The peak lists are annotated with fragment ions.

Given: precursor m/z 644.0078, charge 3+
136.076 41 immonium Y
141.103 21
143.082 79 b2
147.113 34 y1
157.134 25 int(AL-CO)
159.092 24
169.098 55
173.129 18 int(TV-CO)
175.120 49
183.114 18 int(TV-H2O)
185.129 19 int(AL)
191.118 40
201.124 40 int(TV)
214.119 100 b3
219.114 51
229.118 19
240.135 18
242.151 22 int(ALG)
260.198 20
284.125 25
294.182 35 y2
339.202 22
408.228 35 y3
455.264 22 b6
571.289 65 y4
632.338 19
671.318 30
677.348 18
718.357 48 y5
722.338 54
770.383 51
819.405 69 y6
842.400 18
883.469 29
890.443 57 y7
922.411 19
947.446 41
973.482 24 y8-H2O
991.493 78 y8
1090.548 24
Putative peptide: AAALGAVGAGTVTATFYNFK
Conf.: 99%
Modified residues: none
Theoretical neutral mass: 1928.9996 Da
Precursor mass error: +1.0 ppm
Share of listed intensity explained: 56%
Bond coverage: 11 of 19
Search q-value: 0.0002
Organism: Streptomyces rimosus
Order taken from the database: L4-A6, V7-V12

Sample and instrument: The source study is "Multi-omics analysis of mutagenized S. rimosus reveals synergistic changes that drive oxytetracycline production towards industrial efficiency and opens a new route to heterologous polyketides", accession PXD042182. Sample organism: Streptomyces rimosus subsp. rimosus. Sample conditions: material: cells. Proteolysis: trypsin. Analysis was carried out on Q Exactive HF. The peak lists were processed by MaxQuant, which moves fragments of known charge to their 1+ m/z.